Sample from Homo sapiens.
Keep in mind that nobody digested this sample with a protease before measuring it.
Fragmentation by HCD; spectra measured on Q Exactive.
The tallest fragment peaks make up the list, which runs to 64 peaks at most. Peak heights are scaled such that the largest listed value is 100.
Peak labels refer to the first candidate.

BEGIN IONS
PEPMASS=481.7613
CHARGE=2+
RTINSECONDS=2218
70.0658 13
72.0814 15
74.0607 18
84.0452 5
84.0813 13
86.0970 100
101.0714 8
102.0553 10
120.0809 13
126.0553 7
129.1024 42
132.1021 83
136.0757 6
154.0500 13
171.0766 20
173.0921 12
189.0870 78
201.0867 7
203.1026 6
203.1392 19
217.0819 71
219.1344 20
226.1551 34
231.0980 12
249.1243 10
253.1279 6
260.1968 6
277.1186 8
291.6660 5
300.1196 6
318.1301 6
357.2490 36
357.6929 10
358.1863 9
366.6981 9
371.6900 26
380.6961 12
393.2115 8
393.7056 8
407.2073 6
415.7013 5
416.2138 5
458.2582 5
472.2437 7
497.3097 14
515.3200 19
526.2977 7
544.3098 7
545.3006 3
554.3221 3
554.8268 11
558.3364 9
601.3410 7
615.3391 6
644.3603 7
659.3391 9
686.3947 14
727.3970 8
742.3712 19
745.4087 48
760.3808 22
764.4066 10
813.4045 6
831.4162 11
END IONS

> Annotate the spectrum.
132.10 y1
203.14 y2
217.08 b2
458.26 b4
545.30 b5
659.34 b6
760.38 b7
380.70 b7++
831.42 b8
416.21 b8++
742.37 b7-H2O
371.69 b7-H2O++
813.40 b8-H2O
407.21 b8-H2O++
189.09 a2
173.09 internal TA
74.06 imm(T)
84.05 imm(E-H2O)
84.08 imm(K-NH3)
86.10 imm(L/I)
102.06 imm(E)

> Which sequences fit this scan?
1) SEKISNTAI - almost certain
Further peaks fit a co-eluting peptide: SETEGTPKL/2 at m/z 481.25, with y2 260.20, b3 318.13, y3 357.25, y5 515.32, y6 644.36, y7 745.41